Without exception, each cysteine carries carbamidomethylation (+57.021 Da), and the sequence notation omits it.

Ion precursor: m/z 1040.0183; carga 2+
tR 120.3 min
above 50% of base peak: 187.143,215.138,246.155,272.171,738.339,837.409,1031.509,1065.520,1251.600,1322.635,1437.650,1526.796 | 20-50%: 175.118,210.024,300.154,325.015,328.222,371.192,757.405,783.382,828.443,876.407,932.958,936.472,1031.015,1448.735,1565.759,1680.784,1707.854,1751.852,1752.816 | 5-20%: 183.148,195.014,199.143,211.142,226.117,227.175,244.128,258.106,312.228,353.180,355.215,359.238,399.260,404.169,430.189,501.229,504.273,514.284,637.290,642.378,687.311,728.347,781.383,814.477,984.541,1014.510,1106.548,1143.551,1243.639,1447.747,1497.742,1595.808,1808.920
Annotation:
- 175.118: y1
- 187.143: a2
- 199.143: int(VV)
- 215.138: b2
- 227.175: int(LI)
- 244.128: int(DK)
- 246.155: y2
- 300.154: int(IAD)
- 328.222: b3
- 399.260: b4
- 430.189: int(ADKD)
- 514.284: b5
- 637.290: y5
- 642.378: b6
- 738.339: y6
- 757.405: b7
- 783.382: y13²⁺
- 828.443: b8
- 837.409: y7
- 876.407: y15²⁺
- 932.958: y16²⁺
- 936.472: y8
- 1014.510: b9
- 1031.015: precursor-H2O²⁺
- 1031.509: precursor-NH3²⁺
- 1065.520: y9
- 1143.551: b10
- 1251.600: y10
- 1322.635: y11
- 1437.650: y12
- 1565.759: y13
- 1680.784: y14
Assignment: TLIADKDAWEVVTFEDAR
Reliability: 0.90
Mods: none
Chemical formula: C93H143N23O31
Mass error: -4.8 ppm
Bonds covered: 14 of 17
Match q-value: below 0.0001
Protein match: UDP-3-O-acyl-N-acetylglucosamine deacetylase (lpxC, P47205)
Protein positions: 273-290
Species: Pseudomonas aeruginosa
Neutral mass: 2078.022 Da
Order not shown by the fragments: T1-L2, F14-D16

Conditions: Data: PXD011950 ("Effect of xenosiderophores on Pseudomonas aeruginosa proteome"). The sample analysed here came from Pseudomonas aeruginosa PAO1. The sample: strain: PAO1; material: cell lysate; medium: iron-starvation medium. Protein cleavage by trypsin. Tandem mass spectra were obtained on Q Exactive.